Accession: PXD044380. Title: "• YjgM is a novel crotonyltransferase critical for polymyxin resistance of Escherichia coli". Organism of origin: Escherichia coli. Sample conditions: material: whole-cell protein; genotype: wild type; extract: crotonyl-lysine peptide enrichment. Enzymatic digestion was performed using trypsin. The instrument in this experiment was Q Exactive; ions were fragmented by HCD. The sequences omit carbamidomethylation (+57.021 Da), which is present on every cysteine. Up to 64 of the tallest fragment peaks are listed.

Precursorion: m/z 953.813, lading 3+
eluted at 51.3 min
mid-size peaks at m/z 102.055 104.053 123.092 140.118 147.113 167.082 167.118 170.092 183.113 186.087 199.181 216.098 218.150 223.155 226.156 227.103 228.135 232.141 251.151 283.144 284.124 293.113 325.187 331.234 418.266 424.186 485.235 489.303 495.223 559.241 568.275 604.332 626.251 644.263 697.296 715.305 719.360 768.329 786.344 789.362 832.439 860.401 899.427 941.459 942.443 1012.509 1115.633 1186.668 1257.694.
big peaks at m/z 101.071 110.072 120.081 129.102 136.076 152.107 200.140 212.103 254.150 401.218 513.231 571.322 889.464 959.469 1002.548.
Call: GK[+68.0262]FMQEAVPEGTGAMAAIIGLDDASIAK
Estimated confidence: almost certain, 99%
Mods: crotonylation on K2
Elemental formula: C125H203N31O41S2
From protein: Malonyl CoA-acyl carrier protein transacylase (fabD, P0AAI9)
Protein's organism: Escherichia coli
Observed mass: 2858.417 Da
Order taken from the database: G1-K2, M4-E6, P9-A16
Fragment annotation: imm(Q) = 101.071 | imm(E) = 102.055 | imm(M) = 104.053 | imm(F) = 120.081 | y1-H2O = 129.102 | y1 = 147.113 | y2-H2O = 200.140 | int GTG = 216.098 | y2 = 218.150 | a2 = 226.156 | int PE = 227.103 | b2 = 254.150 | int PEG = 284.124 | y3 = 331.234 | b3 = 401.218 | y4 = 418.266 | y5 = 489.303 | int PEGTGA = 513.231 | y6 = 604.332 | y7 = 719.360 | b6 = 789.362 | y8 = 832.439 | b7 = 860.401 | y9 = 889.464 | b8-H2O = 941.459 | b8-NH3 = 942.443 | b8 = 959.469 | y10 = 1002.548 | y11 = 1115.633 | y12 = 1186.668